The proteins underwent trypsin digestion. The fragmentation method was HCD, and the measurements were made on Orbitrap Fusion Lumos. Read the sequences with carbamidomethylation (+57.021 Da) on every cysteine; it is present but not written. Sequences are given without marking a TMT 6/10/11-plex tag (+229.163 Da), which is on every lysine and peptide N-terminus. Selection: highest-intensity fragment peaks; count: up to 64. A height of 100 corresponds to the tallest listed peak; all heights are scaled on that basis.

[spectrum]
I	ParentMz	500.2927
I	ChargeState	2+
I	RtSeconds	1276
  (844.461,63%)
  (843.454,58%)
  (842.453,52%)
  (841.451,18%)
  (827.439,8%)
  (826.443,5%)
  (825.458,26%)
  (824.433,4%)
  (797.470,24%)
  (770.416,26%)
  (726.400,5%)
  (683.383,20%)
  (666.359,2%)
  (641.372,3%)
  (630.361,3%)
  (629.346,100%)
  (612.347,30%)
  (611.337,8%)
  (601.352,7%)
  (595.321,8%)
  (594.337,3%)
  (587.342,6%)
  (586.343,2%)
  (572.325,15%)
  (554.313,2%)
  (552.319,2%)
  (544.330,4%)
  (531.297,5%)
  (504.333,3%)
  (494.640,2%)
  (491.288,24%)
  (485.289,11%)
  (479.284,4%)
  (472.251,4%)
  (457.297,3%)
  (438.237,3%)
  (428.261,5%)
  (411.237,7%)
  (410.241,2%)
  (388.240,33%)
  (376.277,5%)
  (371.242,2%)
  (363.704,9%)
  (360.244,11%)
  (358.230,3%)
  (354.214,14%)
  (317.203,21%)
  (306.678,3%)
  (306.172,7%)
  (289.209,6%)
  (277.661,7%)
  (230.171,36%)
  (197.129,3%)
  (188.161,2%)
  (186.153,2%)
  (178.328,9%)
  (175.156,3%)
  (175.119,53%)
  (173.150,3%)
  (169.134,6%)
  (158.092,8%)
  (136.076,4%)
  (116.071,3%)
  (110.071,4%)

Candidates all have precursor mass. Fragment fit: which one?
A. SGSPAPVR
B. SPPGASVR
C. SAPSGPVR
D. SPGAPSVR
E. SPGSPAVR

C: SAPSGPVR.

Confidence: 0.99
Matched peaks: 158.092 = y1-NH3; 169.134 = internal-PV-CO; 175.119 = y1; 197.129 = internal-PV; 230.171 = intact tag; 289.209 = a1; 306.678 = y6++; 317.203 = b1; 354.214 = y3-NH3; 360.244 = a2; 371.242 = y3; 388.240 = b2; 411.237 = y4-NH3; 428.261 = y4; 438.237 = internal-PSGPV; 457.297 = a3; 485.289 = b3; 491.288 = precursor-H2O++; 544.330 = a4; 554.313 = b4-H2O; 572.325 = b4; 594.337 = y6-H2O; 595.321 = y6-NH3; 601.352 = a5; 611.337 = b5-H2O; 612.347 = y6; 629.346 = b5; 666.359 = y7-NH3; 683.383 = y7; 726.400 = b6